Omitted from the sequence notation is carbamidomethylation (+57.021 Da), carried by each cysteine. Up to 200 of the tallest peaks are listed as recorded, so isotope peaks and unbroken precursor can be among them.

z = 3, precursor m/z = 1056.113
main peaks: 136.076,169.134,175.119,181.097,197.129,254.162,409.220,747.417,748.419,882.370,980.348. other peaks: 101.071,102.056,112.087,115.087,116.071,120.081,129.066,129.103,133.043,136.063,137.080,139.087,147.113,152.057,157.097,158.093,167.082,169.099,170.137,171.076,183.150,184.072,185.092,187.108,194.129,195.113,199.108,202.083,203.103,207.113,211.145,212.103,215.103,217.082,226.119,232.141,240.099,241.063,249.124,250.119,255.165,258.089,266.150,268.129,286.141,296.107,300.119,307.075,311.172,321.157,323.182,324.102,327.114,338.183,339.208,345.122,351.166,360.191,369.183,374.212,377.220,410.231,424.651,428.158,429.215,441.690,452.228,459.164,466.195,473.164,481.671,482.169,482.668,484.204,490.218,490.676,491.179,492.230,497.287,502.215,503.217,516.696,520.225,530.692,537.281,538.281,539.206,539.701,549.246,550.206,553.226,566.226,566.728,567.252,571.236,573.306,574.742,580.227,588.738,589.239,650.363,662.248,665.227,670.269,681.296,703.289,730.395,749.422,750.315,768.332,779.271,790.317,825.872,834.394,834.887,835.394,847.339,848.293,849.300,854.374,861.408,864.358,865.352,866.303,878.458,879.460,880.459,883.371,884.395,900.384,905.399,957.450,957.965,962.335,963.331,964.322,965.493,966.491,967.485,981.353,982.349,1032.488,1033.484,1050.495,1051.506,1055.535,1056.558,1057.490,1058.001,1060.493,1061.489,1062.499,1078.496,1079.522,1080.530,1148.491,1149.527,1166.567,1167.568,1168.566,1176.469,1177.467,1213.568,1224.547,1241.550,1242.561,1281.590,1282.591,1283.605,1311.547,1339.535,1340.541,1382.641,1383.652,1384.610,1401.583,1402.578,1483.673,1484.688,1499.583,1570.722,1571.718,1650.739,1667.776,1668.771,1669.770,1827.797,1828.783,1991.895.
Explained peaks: y1 at 175.119, y2 at 338.183, y3 at 409.220, y4 at 537.281, y5 at 650.363, y6 at 747.417, y6++ at 374.212, y7 at 878.458, y8 at 965.493, y9 at 1079.522, y10 at 1166.567, y11 at 1281.590, y12 at 1382.641, y13 at 1483.673, y14 at 1570.722, y15 at 1667.776, y15++ at 834.394, y16 at 1827.797, b2 at 254.162, b4 at 550.206, b5 at 665.227, b6 at 779.271, b7 at 866.303, b8 at 980.348, b8++ at 490.676, b9++ at 539.206, b10 at 1176.469, b10++ at 588.738, b11 at 1339.535, b11++ at 670.269, b12 at 1499.583, y1-NH3 at 158.093, y2-NH3 at 321.157, y6-NH3 at 730.395, y9-NH3 at 1062.499, y10-NH3 at 1149.527, y15-NH3 at 1650.739, y15-NH3++ at 825.872, y16-H2O++ at 905.399, b3-H3PO4 at 323.182, b4-H3PO4 at 452.228, b5-H3PO4 at 567.252, b6-H3PO4 at 681.296, b7-H3PO4 at 768.332, b7-H2O at 848.293, b7-H2O++ at 424.651, b8-H3PO4 at 882.370, b8-H2O at 962.335, b8-H3PO4++ at 441.690, b8-H2O++ at 481.671, b9-H3PO4++ at 490.218, b9-NH3++ at 530.692, b10-H3PO4 at 1078.496, b10-NH3++ at 580.227, b11-H3PO4 at 1241.550, b12-H3PO4 at 1401.583, a11 at 1311.547, int. PS-CO at 157.097, int. PS-H2O at 167.082, int. PV-CO at 169.134, int. PL-CO at 183.150, int. NS-H2O at 184.072, int. PS at 185.092, int. PV at 197.129, int. NS at 202.083, int. TT at 203.103, int. PL at 211.145, int. NP at 212.103, int. TD at 217.082, int. CP at 258.089, int. PST-H2O at 268.129, int. PST at 286.141, int. YC-CO at 296.107, int. NPV at 311.172, int. YC at 324.102, int. CPS-H2O at 327.114, int. CPS at 345.122, int. PVY at 360.191, int. SMPL at 429.215, int. PSTTD at 502.215, int. PVYC at 520.225, int. PLQAY at 573.306, Q immonium at 101.071, E immonium at 102.056, R-NH3 immonium at 112.087, C(cam) immonium at 133.043, Y immonium at 136.076, Y immonium isotope at 137.080, int. PV-CO isotope at 170.137, b2 isotope at 255.165, b8-H2O++ isotope at 482.169, b8-H2O++ 2nd isotope at 482.668, b8++ isotope at 491.179, int. PSTTD isotope at 503.217, y4 isotope at 538.281, b10++ isotope at 589.239, y6 isotope at 748.419, y6 2nd isotope at 749.422, b7-H2O isotope at 849.300, y7 isotope at 879.460, y7 2nd isotope at 880.459, b8-H3PO4 isotope at 883.371, b8-H2O isotope at 963.331, y8 isotope at 966.491, b8 isotope at 981.353, b8 2nd isotope at 982.349, y9 isotope at 1080.530, y10 isotope at 1167.568, y10 2nd isotope at 1168.566, b10 isotope at 1177.467, b11-H3PO4 isotope at 1242.561, y11 isotope at 1282.591, y11 2nd isotope at 1283.605, b11 isotope at 1340.541, y12 isotope at 1383.652, b12-H3PO4 isotope at 1402.578, y13 isotope at 1484.688, y14 isotope at 1571.718, y15 isotope at 1668.771, y15 2nd isotope at 1669.770
Sequence: RPS(ph)EDNSNPVYCPSTTDSNSMPLQAYR
Posterior probability: 99%
Modifications: phosphorylation on S3
Formula: C127H197N38O51PS2
Monoisotopic mass: 3165.3169 Da
Share of listed intensity explained: 79%
Bond coverage: 24 of 26
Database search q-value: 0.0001
Protein: Uncharacterized protein (NCU01297, Q1K7W7)
Location: 150-176
Stretches of unproven order: R1-P2, S3-E4

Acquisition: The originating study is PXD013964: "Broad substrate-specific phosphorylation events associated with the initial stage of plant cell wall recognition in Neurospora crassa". The sample was obtained from Neurospora crassa. The sample: strain: FGSC 2489; genotype: wild type; medium: Vogel's salts, pre-grown on 2% sucrose; treatment: D-glucose; dose: 2 mM; time: 2 minute; extract: IMAC phosphopeptide enrichment. Proteins were subjected to digestion with trypsin. Analysis was carried out on Q Exactive.